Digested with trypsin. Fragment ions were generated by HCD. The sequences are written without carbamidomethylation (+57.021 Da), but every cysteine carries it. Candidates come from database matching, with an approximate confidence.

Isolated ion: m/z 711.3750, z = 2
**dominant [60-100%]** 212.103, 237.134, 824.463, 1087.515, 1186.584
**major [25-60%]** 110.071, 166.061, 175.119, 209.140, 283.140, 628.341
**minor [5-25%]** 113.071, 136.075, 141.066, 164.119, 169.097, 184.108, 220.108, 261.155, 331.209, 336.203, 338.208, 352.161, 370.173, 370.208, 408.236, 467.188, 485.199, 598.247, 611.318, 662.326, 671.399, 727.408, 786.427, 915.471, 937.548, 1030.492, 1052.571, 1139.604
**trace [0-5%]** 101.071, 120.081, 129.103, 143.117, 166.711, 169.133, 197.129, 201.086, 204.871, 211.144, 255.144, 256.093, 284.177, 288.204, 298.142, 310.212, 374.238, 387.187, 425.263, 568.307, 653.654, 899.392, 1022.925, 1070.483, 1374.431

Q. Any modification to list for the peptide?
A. Yes. What should be reported: carbamylation on the N-terminus.

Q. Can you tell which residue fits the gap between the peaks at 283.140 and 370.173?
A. The gap comes to 87.033. The residue that fits is serine (S), residue mass 87.032.

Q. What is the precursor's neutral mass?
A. M = (m/z − 1.00728) × 2 = 1420.735 Da.

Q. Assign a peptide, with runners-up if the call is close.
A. (+43.01)-PAASDLPVPAEGVR
Posterior probability: 99%
Alternative assignments: nothing close

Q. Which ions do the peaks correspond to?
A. y1 175.119, y3 331.209, y6 628.341, y7 727.408, y8 824.463, y9 937.548, y10 1052.571, y11 1139.604, b1 141.066, b2 212.103, b3 283.140, b4 370.173, b5 485.199, y6-NH3 611.318, b4-H2O 352.161, b5-H2O 467.188, a1 113.071, a2 184.108, a3 255.144, internal-PA 169.097, internal-PV-CO 169.133, internal-PV 197.129, internal-AE 201.086, internal-LP 211.144, internal-PAE 298.142, internal-LPV 310.212, internal-ASDL 387.187

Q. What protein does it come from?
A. Caldesmon (CALD1, Q05682), residues 697 to 710.

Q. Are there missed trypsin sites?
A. The peptide contains none.

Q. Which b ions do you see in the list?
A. b1, b2, b3, b4 and b5.

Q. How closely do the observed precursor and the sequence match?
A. m/z calculated: 711.3728. Resulting error: +3.1 ppm.